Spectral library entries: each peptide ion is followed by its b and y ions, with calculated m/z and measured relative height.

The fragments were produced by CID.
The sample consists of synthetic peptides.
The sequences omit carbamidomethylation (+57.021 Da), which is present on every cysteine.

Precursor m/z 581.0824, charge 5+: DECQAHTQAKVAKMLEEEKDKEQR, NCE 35
175.12 / 31 [y1];
187.44 / 12 [y4 3+];
245.08 / 163 [b2];
268.48 / 10 [y6 3+];
280.66 / 37 [y4 2+];
303.18 / 172 [y2];
338.17 / 37 [y5 2+];
354.51 / 7 [y8 3+];
371.13 / 25 [b6 2+];
390.50 / 14 [b10 3+];
397.53 / 15 [y9 3+];
402.22 / 63 [y6 2+];
405.11 / 67 [b3];
421.66 / 13 [b7 2+];
423.53 / 37 [b11 3+];
432.22 / 82 [y3];
435.22 / 42 [y10 3+];
447.21 / 9 [b12 3+];
466.74 / 177 [y7 2+];
485.69 / 95 [b8 2+];
489.91 / 40 [b13 3+];
521.21 / 51 [b9 2+];
531.26 / 146 [y8 2+];
533.59 / 58 [b14 3+];
545.28 / 104 [y13 3+];
560.32 / 483 [y4];
585.25 / 27 [b10 2+];
595.79 / 188 [y9 2+];
604.20 / 48 [b5];
614.29 / 95 [b16 3+];
621.00 / 1000 [y15 3+];
634.79 / 59 [b11 2+];
644.68 / 137 [y16 3+];
652.33 / 238 [y10 2+];
657.31 / 92 [b17 3+];
670.31 / 77 [b12 2+];
675.34 / 110 [y5];
700.32 / 806 [b18 3+];
717.85 / 197 [y11 2+];
721.05 / 214 [y18 3+];
734.35 / 134 [b13 2+];
741.26 / 70 [b6];
766.73 / 143 [y19 3+];
781.90 / 118 [y12 2+];
790.41 / 163 [y20 3+];
803.44 / 20 [y6];
817.41 / 95 [y13 2+];
824.06 / 13 [b21 3+];
833.10 / 35 [y21 3+];
842.31 / 18 [b7];
866.95 / 78 [y14 2+];
867.08 / 78 [b22 3+];
886.44 / 13 [y22 3+];
909.76 / 9 [b23 3+];
929.46 / 23 [y23 3+];
931.00 / 23 [y15 2+];
932.48 / 13 [y7];
966.51 / 14 [y16 2+];
970.37 / 9 [b8];
985.46 / 5 [b17 2+];
1030.54 / 6 [y17 2+];
1041.41 / 12 [b9];
1049.98 / 6 [b18 2+];
1061.52 / 6 [y8];
1169.50 / 3 [b10];
1171.54 / 1 [b20 2+];
1190.56 / 1 [y9];
1268.57 / 1 [b11];
1303.65 / 1 [y10]

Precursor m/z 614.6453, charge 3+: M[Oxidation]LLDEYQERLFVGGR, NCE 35
175.12 / 1 [y1];
194.62 / 1 [y4 2+];
232.14 / 2 [y2];
261.13 / 76 [b2];
268.15 / 3 [y5 2+];
289.16 / 14 [y3];
374.21 / 112 [b3];
388.23 / 46 [y4];
402.75 / 29 [y7 2+];
467.27 / 40 [y8 2+];
489.24 / 26 [b4];
531.30 / 38 [y9 2+];
535.30 / 39 [y5];
597.78 / 50 [b9 2+];
612.83 / 3 [y10 2+];
618.28 / 1 [b5];
648.38 / 20 [y6];
654.32 / 27 [b10 2+];
677.35 / 183 [y11 2+];
727.85 / 12 [b11 2+];
734.86 / 778 [y12 2+];
777.39 / 10 [b12 2+];
781.34 / 7 [b6];
791.40 / 1000 [y13 2+];
804.48 / 4 [y7];
834.41 / 3 [b14 2+];
847.95 / 107 [y14 2+];
909.40 / 4 [b7];
933.53 / 2 [y8];
1038.44 / 4 [b8];
1061.59 / 1 [y9];
1194.55 / 1 [b9];
1224.65 / 1 [y10]

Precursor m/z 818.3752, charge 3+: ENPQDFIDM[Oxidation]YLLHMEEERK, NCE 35
244.09 / 24 [b2];
281.15 / 1 [y4 2+];
303.21 / 35 [y2];
341.15 / 139 [b3];
345.67 / 3 [y5 2+];
411.19 / 40 [y6 2+];
432.26 / 15 [y3];
469.20 / 7 [b4];
479.72 / 86 [y7 2+];
536.27 / 63 [y8 2+];
561.30 / 18 [y4];
584.23 / 25 [b5];
592.81 / 43 [y9 2+];
674.34 / 23 [y10 2+];
690.34 / 55 [y5];
731.30 / 228 [b6];
747.86 / 87 [y11 2+];
805.37 / 393 [y12 2+];
821.38 / 5 [y6];
844.38 / 25 [b7];
861.91 / 544 [y13 2+];
882.39 / 16 [b14 2+];
935.45 / 726 [y14 2+];
946.91 / 20 [b15 2+];
958.44 / 20 [y7];
959.41 / 24 [b8];
992.96 / 517 [y15 2+];
1056.99 / 117 [y16 2+];
1071.53 / 26 [y8];
1105.52 / 1000 [y17 2+];
1106.45 / 680 [b9];
1162.54 / 22 [y18 2+];
1184.61 / 11 [y9];
1269.51 / 4 [b10];
1347.67 / 2 [y10];
1382.59 / 1 [b11];
1494.71 / 4 [y11];
1495.68 / 2 [b12]

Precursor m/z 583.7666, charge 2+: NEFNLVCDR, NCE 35
175.12 / 21 [y1];
244.09 / 306 [b2];
290.15 / 73 [y2];
331.67 / 1 [y5 2+];
391.16 / 338 [b3];
450.18 / 696 [y3];
462.22 / 73 [y7 2+];
505.20 / 143 [b4];
526.75 / 36 [y8 2+];
549.24 / 748 [y4];
618.29 / 354 [b5];
662.33 / 300 [y5];
717.36 / 203 [b6];
776.37 / 602 [y6];
877.39 / 33 [b7];
923.44 / 1000 [y7];
992.41 / 35 [b8];
1052.48 / 4 [y8]

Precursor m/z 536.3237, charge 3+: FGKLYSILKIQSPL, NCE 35
167.10 / 1 [b3 2+];
205.10 / 1 [b2];
229.15 / 175 [y2];
305.17 / 1 [b5 2+];
316.19 / 246 [y3];
333.19 / 17 [b3];
343.22 / 1 [y6 2+];
348.69 / 4 [b6 2+];
399.76 / 30 [y7 2+];
405.23 / 52 [b7 2+];
444.25 / 12 [y4];
446.28 / 7 [b4];
456.30 / 17 [y8 2+];
461.77 / 54 [b8 2+];
499.82 / 4 [y9 2+];
525.82 / 38 [b9 2+];
557.33 / 13 [y5];
581.35 / 3 [y10 2+];
582.36 / 63 [b10 2+];
609.34 / 11 [b5];
637.89 / 27 [y11 2+];
646.39 / 1000 [b11 2+];
685.42 / 72 [y6];
689.91 / 460 [b12 2+];
696.37 / 25 [b6];
701.94 / 1 [y12 2+];
730.45 / 27 [y13 2+];
738.43 / 29 [b13 2+];
798.51 / 59 [y7];
809.46 / 58 [b7];
911.59 / 1 [y8];
922.54 / 20 [b8];
998.62 / 1 [y9];
1050.63 / 1 [b9];
1161.69 / 1 [y10];
1163.72 / 2 [b10]

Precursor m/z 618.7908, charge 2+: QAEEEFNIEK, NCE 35
200.10 / 66 [b2];
276.16 / 309 [y2];
329.15 / 52 [b3];
389.24 / 200 [y3];
390.20 / 38 [y6 2+];
458.19 / 54 [b4];
503.28 / 646 [y4];
519.24 / 127 [y8 2+];
587.23 / 175 [b5];
650.35 / 1000 [y5];
734.30 / 47 [b6];
779.39 / 548 [y6];
848.34 / 9 [b7];
908.44 / 403 [y7];
961.43 / 49 [b8];
1037.48 / 286 [y8];
1090.47 / 79 [b9];
1108.52 / 47 [y9]

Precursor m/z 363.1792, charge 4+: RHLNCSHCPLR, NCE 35
136.42 / 1 [b3 3+];
147.59 / 64 [b2 2+];
174.44 / 2 [b4 3+];
175.12 / 112 [y1];
193.13 / 79 [y3 2+];
204.13 / 32 [b3 2+];
228.12 / 17 [y5 3+];
256.79 / 1 [b6 3+];
261.15 / 141 [b4 2+];
273.15 / 426 [y4 2+];
288.20 / 77 [y2];
294.17 / 353 [b2];
302.48 / 285 [b7 3+];
310.47 / 12 [y7 3+];
341.17 / 120 [b5 2+];
341.68 / 57 [y5 2+];
348.49 / 44 [y8 3+];
355.82 / 525 [b8 3+];
385.19 / 1000 [y6 2+];
385.26 / 1000 [y3];
386.18 / 397 [y9 3+];
388.17 / 18 [b9 3+];
407.25 / 50 [b3];
453.21 / 408 [b7 2+];
465.21 / 287 [y7 2+];
521.29 / 40 [b4];
522.23 / 405 [y8 2+];
533.23 / 46 [b8 2+];
545.29 / 247 [y4];
578.77 / 86 [y9 2+];
581.75 / 2 [b9 2+];
638.30 / 3 [b10 2+];
647.30 / 1 [y10 2+];
681.32 / 18 [b5];
682.35 / 19 [y5];
768.36 / 53 [b6];
769.38 / 35 [y6];
905.42 / 1 [b7];
929.41 / 1 [y7];
1043.45 / 1 [y8]

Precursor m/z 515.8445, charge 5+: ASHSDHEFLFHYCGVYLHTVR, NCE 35
159.08 / 63 [b2];
171.44 / 21 [y4 3+];
175.12 / 78 [y1];
188.12 / 7 [y3 2+];
209.13 / 7 [y5 3+];
212.42 / 15 [b6 3+];
256.65 / 158 [y4 2+];
274.19 / 60 [y2];
296.14 / 135 [b3];
296.51 / 26 [y7 3+];
313.19 / 47 [y5 2+];
315.52 / 9 [y8 3+];
318.13 / 466 [b6 2+];
342.15 / 39 [b9 3+];
368.86 / 155 [y9 3+];
375.24 / 594 [y3];
382.65 / 598 [b7 2+];
383.17 / 598 [b4];
391.18 / 21 [b10 3+];
394.72 / 124 [y6 2+];
423.21 / 743 [y10 3+];
436.86 / 195 [b11 3+];
444.26 / 54 [y7 2+];
456.19 / 228 [b8 2+];
472.77 / 393 [y8 2+];
491.22 / 101 [b12 3+];
498.19 / 1000 [b5];
512.29 / 102 [y4];
512.73 / 102 [b9 2+];
544.56 / 438 [b13 3+];
552.78 / 485 [y9 2+];
555.62 / 452 [y13 3+];
563.57 / 103 [b14 3+];
586.26 / 158 [b10 2+];
596.59 / 255 [b15 3+];
625.38 / 262 [y5];
634.32 / 522 [y10 2+];
635.25 / 287 [b6];
647.65 / 642 [y15 3+];
650.95 / 16 [b16 3+];
654.79 / 222 [b11 2+];
688.64 / 9 [b17 3+];
702.85 / 139 [y11 2+];
731.68 / 50 [y17 3+];
734.33 / 27 [b18 3+];
736.32 / 23 [b12 2+];
760.69 / 22 [y18 3+];
764.30 / 23 [b7];
776.38 / 75 [y12 2+];
788.44 / 176 [y6];
801.03 / 13 [b20 3+];
806.38 / 13 [y19 3+];
816.34 / 24 [b13 2+];
832.92 / 8 [y13 2+];
835.39 / 18 [y20 3+];
844.85 / 75 [b14 2+];
887.51 / 16 [y7];
894.38 / 516 [b15 2+];
906.46 / 6 [y14 2+];
911.36 / 12 [b8];
944.53 / 51 [y8];
975.92 / 360 [b16 2+];
1024.45 / 50 [b9];
1100.99 / 6 [b18 2+];
1104.56 / 3 [y9];
1171.52 / 74 [b10];
1267.63 / 7 [y10]

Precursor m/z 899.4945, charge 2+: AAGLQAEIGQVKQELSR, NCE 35
262.15 / 12 [y2];
313.19 / 31 [b4];
375.24 / 75 [y3];
441.25 / 49 [b5];
494.28 / 17 [y8 2+];
504.28 / 111 [y4];
512.28 / 41 [b6];
522.79 / 14 [y9 2+];
579.34 / 31 [y10 2+];
632.34 / 247 [y5];
641.33 / 109 [b7];
643.86 / 21 [y11 2+];
647.86 / 6 [b13 2+];
679.38 / 74 [y12 2+];
712.38 / 6 [b14 2+];
743.40 / 108 [y13 2+];
754.41 / 99 [b8];
760.43 / 379 [y6];
768.92 / 10 [b15 2+];
799.95 / 105 [y14 2+];
811.43 / 41 [b9];
812.44 / 17 [b16 2+];
828.46 / 323 [y15 2+];
859.50 / 226 [y7];
863.98 / 67 [y16 2+];
939.49 / 47 [b10];
987.56 / 159 [y8];
1038.56 / 113 [b11];
1044.58 / 1000 [y9];
1157.66 / 544 [y10];
1166.65 / 21 [b12];
1286.71 / 328 [y11];
1294.71 / 53 [b13];
1357.74 / 348 [y12];
1423.75 / 76 [b14];
1485.80 / 88 [y13];
1536.84 / 39 [b15];
1598.89 / 3 [y14];
1623.87 / 25 [b16];
1655.91 / 4 [y15];
1726.94 / 1 [y16]

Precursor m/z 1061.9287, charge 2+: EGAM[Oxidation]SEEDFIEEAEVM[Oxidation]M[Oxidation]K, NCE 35
405.14 / 27 [b4];
441.18 / 252 [y3];
492.18 / 15 [b5];
540.25 / 182 [y4];
556.25 / 15 [y9 2+];
621.22 / 22 [b6];
629.79 / 11 [y10 2+];
669.29 / 294 [y5];
687.30 / 32 [y11 2+];
740.33 / 323 [y6];
750.26 / 54 [b7];
816.34 / 40 [y13 2+];
865.29 / 65 [b8];
869.37 / 409 [y7];
933.38 / 97 [y15 2+];
968.90 / 78 [y16 2+];
997.41 / 241 [y17 2+];
998.42 / 1000 [y8];
1012.36 / 135 [b9];
1111.50 / 388 [y9];
1125.44 / 158 [b10];
1254.48 / 100 [b11];
1258.57 / 236 [y10];
1373.60 / 294 [y11];
1383.53 / 125 [b12];
1454.56 / 150 [b13];
1502.64 / 231 [y12];
1583.61 / 135 [b14];
1631.68 / 61 [y13];
1682.67 / 169 [b15];
1718.71 / 105 [y14];
1829.71 / 16 [b16];
1976.74 / 9 [b17]

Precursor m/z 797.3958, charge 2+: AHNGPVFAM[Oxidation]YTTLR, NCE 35
288.20 / 30 [y2];
323.15 / 110 [b3];
362.18 / 16 [b7 2+];
380.17 / 92 [b4];
389.25 / 39 [y3];
471.22 / 2 [b9 2+];
477.22 / 12 [b5];
490.30 / 77 [y4];
509.75 / 6 [y8 2+];
559.29 / 36 [y9 2+];
576.29 / 145 [b6];
603.27 / 17 [b11 2+];
607.82 / 69 [y10 2+];
636.33 / 62 [y11 2+];
653.36 / 95 [y5];
693.35 / 203 [y12 2+];
710.34 / 2 [b13 2+];
723.36 / 192 [b7];
761.88 / 205 [y13 2+];
800.40 / 20 [y6];
871.43 / 322 [y7];
941.43 / 55 [b9];
1018.50 / 359 [y8];
1104.49 / 53 [b10];
1117.57 / 34 [y9];
1205.54 / 36 [b11];
1214.62 / 478 [y10];
1271.65 / 662 [y11];
1306.59 / 21 [b12];
1385.69 / 1000 [y12];
1419.67 / 50 [b13]

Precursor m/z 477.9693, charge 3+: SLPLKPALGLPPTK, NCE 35
147.11 / 1 [y1];
173.11 / 74 [y3 2+];
201.12 / 73 [b2];
221.64 / 2 [y4 2+];
248.16 / 1 [y2];
270.18 / 1 [b5 2+];
278.18 / 1 [y5 2+];
298.18 / 2 [b3];
306.69 / 2 [y6 2+];
345.21 / 2 [y3];
354.23 / 1 [b7 2+];
363.23 / 3 [y7 2+];
398.75 / 2 [y8 2+];
410.77 / 6 [b8 2+];
411.26 / 1000 [b4];
442.27 / 30 [y4];
447.28 / 2 [y9 2+];
495.82 / 21 [b10 2+];
511.32 / 3 [y10 2+];
539.36 / 3 [b5];
544.35 / 2 [b11 2+];
555.35 / 4 [y5];
567.87 / 6 [y11 2+];
612.37 / 13 [y6];
616.39 / 428 [y12 2+];
636.41 / 1 [b6];
643.40 / 6 [b13 2+];
672.93 / 2 [y13 2+];
707.45 / 2 [b7];
725.46 / 1 [y7];
796.49 / 1 [y8];
820.53 / 3 [b8];
877.55 / 2 [b9];
893.55 / 1 [y9];
990.63 / 1 [b10]

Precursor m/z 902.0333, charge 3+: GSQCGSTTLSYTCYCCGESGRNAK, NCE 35
273.12 / 8 [b3];
273.16 / 8 [y5 2+];
316.68 / 7 [y6 2+];
332.19 / 1 [y3];
381.20 / 3 [y7 2+];
409.71 / 5 [y8 2+];
433.15 / 54 [b4];
489.72 / 10 [y9 2+];
490.17 / 34 [b5];
545.32 / 6 [y5];
569.74 / 36 [y10 2+];
577.20 / 17 [b6];
632.35 / 25 [y6];
651.27 / 29 [y11 2+];
678.25 / 14 [b7];
731.29 / 63 [y12 2+];
761.39 / 38 [y7];
779.30 / 25 [b8];
781.81 / 151 [y13 2+];
818.41 / 19 [y8];
863.34 / 182 [y14 2+];
892.38 / 32 [b9];
906.86 / 84 [y15 2+];
963.40 / 342 [y16 2+];
978.44 / 15 [y9];
979.41 / 28 [b10];
1013.92 / 366 [y17 2+];
1064.45 / 424 [y18 2+];
1107.96 / 302 [y19 2+];
1136.47 / 1000 [y20 2+];
1138.47 / 37 [y10];
1142.48 / 12 [b11];
1243.53 / 13 [b12];
1243.98 / 13 [b22 2+];
1280.52 / 33 [y22 2+];
1301.54 / 8 [y11];
1403.56 / 6 [b13];
1461.57 / 3 [y12];
1562.61 / 1 [y13];
1566.62 / 5 [b14];
1726.65 / 1 [b15];
1812.71 / 1 [y15];
1886.68 / 1 [b16]

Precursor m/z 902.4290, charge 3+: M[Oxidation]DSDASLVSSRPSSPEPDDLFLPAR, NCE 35
263.07 / 19 [b2];
302.18 / 4 [y5 2+];
343.21 / 59 [y3];
350.10 / 26 [b3];
416.24 / 2 [y7 2+];
456.29 / 61 [y4];
465.13 / 57 [b4];
522.28 / 75 [y9 2+];
536.17 / 76 [b5];
583.26 / 50 [b11 2+];
603.36 / 81 [y5];
623.20 / 39 [b6];
631.79 / 19 [b12 2+];
635.33 / 91 [y11 2+];
675.30 / 18 [b13 2+];
678.84 / 47 [y12 2+];
716.45 / 113 [y6];
718.82 / 142 [b14 2+];
722.36 / 9 [y13 2+];
736.28 / 112 [b7];
767.35 / 11 [b15 2+];
770.89 / 271 [y14 2+];
831.47 / 188 [y7];
831.87 / 188 [b16 2+];
835.35 / 277 [b8];
848.94 / 172 [y15 2+];
880.39 / 13 [b17 2+];
922.38 / 41 [b9];
935.97 / 1000 [y17 2+];
946.50 / 36 [y8];
995.42 / 38 [b19 2+];
1009.41 / 24 [b10];
1043.55 / 440 [y9];
1125.50 / 37 [b21 2+];
1165.52 / 217 [b11];
1172.59 / 31 [y10];
1262.57 / 4 [b12];
1266.08 / 17 [b24 2+];
1269.65 / 118 [y11];
1349.60 / 18 [b13];
1356.68 / 17 [y12];
1436.63 / 74 [b14];
1443.71 / 7 [y13];
1533.68 / 1 [b15];
1540.76 / 66 [y14];
1662.73 / 28 [b16];
1696.87 / 1 [y15]